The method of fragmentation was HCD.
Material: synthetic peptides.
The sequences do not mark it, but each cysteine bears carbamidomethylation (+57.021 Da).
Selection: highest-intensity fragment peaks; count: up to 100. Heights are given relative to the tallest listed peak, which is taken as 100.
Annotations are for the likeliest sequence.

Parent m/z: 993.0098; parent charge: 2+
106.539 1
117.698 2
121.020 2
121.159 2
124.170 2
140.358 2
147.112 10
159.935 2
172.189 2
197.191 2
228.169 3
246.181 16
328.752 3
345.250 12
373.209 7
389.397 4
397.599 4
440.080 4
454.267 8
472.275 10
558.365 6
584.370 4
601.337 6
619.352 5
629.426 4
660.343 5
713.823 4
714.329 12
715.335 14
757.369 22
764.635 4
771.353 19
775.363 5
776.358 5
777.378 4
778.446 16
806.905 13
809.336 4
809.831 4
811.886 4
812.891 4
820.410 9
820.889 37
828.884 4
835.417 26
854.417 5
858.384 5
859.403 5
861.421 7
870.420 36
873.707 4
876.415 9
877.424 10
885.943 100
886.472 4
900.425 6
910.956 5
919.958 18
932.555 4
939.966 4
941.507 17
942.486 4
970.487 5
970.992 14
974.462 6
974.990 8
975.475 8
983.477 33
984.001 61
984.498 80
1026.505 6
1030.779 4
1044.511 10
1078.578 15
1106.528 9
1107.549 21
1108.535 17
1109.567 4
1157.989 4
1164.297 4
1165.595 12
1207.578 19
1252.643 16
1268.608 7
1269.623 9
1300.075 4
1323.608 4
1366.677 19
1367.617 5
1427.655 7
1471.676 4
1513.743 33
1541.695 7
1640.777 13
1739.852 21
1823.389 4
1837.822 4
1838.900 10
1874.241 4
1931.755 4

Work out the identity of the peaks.
y1 = 147.112 | y2 = 246.181 | y3 = 345.250 | y5 = 558.365 | y7 = 778.446 | y8 = 941.507 | y9 = 1078.578 | y10 = 1165.595 | y11 = 1252.643 | y12 = 1366.677 | y13 = 1513.743 | y13++ = 757.369 | y14++ = 806.905 | y15++ = 835.417 | y16++ = 885.943 | y17++ = 942.486 | b4 = 373.209 | b5 = 472.275 | b6 = 619.352 | b8 = 820.410 | b10 = 1044.511 | b11 = 1207.578 | b13 = 1427.655 | b13++ = 714.329 | b14 = 1541.695 | b14++ = 771.353 | b15 = 1640.777 | b15++ = 820.889 | b16 = 1739.852 | b16++ = 870.420 | b17 = 1838.900 | b17++ = 919.958 | y2-H2O = 228.169 | y16-NH3++ = 877.424 | b5-H2O = 454.267 | b6-H2O = 601.337 | b10-H2O = 1026.505 | b15-H2O++ = 811.886 | b16-H2O++ = 861.421 | b17-H2O++ = 910.956 | p-H2O++ = 984.001 | p-NH3++ = 984.498

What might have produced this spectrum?
TITGVFNSSHYGYNVVVK
Probability: 99%

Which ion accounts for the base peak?
The identity of the m/z 885.943 peak is y16++: the last 16 residues (TGVFNSSHYGYNVVVK), charge 2+.

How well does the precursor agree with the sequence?
From the calculated m/z, 993.0100, an error of -0.2 ppm follows.

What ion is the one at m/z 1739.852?
At m/z 1739.852 the ion is b16, which denotes the first 16 residues (TITGVFNSSHYGYNVV), charge 1+.